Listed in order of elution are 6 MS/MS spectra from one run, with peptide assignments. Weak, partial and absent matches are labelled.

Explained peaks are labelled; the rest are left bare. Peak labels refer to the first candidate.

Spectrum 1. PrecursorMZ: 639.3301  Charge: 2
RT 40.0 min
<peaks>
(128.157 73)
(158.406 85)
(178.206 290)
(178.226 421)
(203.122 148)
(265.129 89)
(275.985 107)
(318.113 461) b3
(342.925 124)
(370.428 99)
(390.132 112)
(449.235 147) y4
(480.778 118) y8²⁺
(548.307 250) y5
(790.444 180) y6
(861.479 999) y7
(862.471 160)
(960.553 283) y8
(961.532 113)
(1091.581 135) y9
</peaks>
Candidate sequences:
  DAMVAK(+114.04)VNTSK | 99%
Modified residues: a diglycine remnant of ubiquitin on K6
Formula: C52H92N16O19S
Calculated mass: 1276.6445 Da
Backbone bonds with an ion: 6 of 10
Residues the ladder does not order: D1-A2, N8-K11

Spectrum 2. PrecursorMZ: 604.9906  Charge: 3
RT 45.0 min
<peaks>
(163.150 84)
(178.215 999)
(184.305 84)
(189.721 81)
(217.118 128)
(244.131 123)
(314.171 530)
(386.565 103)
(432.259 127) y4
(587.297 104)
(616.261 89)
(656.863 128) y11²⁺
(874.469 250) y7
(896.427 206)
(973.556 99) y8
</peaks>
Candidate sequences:
  VKDASPNQVAEK(+114.04)VASR | 90%
Modified residues: a diglycine remnant of ubiquitin on K12
Formula: C75H129N25O27
Calculated mass: 1811.9490 Da
Backbone bonds with an ion: 4 of 15
Residues the ladder does not order: V1-S5, P6-Q8, A10-K12, V13-R16

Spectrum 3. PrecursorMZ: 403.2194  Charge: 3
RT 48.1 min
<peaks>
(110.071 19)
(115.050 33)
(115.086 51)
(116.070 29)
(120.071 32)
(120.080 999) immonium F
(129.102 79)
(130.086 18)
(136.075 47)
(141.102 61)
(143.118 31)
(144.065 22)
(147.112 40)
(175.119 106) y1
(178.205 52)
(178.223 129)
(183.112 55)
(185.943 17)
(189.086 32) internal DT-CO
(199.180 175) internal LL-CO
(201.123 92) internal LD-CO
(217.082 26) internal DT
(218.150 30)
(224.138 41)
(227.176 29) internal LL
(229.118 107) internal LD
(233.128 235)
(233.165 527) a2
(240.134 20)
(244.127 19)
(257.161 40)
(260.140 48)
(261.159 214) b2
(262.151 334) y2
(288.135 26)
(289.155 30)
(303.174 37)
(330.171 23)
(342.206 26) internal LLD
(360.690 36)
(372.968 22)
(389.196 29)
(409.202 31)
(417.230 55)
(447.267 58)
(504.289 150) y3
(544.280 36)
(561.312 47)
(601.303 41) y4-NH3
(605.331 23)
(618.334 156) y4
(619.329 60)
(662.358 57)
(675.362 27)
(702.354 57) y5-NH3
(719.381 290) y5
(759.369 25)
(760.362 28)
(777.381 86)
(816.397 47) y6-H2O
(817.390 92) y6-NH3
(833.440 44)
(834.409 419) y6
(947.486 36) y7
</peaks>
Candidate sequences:
  FLLDTNK(+114.04)SR | 99%
Modified residues: a diglycine remnant of ubiquitin on K7
Formula: C52H86N16O17
Calculated mass: 1206.6357 Da
Backbone bonds with an ion: 7 of 8
Residues the ladder does not order: F1-L2

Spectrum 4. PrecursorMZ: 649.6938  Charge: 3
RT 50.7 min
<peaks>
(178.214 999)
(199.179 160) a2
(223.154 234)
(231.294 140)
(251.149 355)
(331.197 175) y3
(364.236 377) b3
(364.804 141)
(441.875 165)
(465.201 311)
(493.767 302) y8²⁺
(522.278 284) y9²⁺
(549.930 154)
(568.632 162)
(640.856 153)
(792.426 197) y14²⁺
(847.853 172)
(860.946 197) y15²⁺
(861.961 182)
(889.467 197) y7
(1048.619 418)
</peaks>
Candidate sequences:
  ILHLLGQEGPK(+114.04)TTNPSK | 85%
Modified residues: a diglycine remnant of ubiquitin on K11
Formula: C85H143N25O27
Calculated mass: 1946.0585 Da
Backbone bonds with an ion: 6 of 16
Residues the ladder does not order: L4-E8, K11-N14, P15-K17

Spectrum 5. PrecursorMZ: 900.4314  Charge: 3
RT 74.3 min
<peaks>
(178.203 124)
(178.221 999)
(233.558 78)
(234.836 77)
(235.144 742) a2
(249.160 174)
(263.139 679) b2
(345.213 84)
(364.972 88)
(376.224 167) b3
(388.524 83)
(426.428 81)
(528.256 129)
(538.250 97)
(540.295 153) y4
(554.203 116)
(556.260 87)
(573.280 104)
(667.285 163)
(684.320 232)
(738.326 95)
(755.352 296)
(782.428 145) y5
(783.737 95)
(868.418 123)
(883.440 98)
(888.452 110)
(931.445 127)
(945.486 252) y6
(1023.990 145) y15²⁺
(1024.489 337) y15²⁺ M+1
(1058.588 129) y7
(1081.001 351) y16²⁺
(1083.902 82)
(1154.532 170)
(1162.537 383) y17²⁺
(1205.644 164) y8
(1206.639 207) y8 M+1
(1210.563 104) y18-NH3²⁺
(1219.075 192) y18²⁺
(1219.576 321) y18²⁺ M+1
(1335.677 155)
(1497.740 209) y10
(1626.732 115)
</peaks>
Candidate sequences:
  YVIYNGESFEYEFIYK(+114.04)HQQK | 98%
Modified residues: a diglycine remnant of ubiquitin on K16
Formula: C127H175N29O37
Calculated mass: 2698.2704 Da
Backbone bonds with an ion: 10 of 19
Residues the ladder does not order: Y1-V2, G6-E10, Y11-E12, H17-K20

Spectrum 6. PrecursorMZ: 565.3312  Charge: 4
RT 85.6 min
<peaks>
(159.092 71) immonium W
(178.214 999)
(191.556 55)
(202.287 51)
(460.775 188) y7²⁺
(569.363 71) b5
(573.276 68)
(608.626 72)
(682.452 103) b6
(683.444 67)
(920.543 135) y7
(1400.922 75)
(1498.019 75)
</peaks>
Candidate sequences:
  KVDLIIWEIEVPK(+114.04)HLVGR | 60%

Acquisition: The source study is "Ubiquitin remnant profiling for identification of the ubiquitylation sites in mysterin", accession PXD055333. Sample organism: Homo sapiens. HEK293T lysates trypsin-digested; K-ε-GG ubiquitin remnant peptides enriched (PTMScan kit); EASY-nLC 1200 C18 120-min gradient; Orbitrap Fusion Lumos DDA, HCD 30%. enzyme=trypsin. Acquisition: HCD on Orbitrap Fusion Lumos.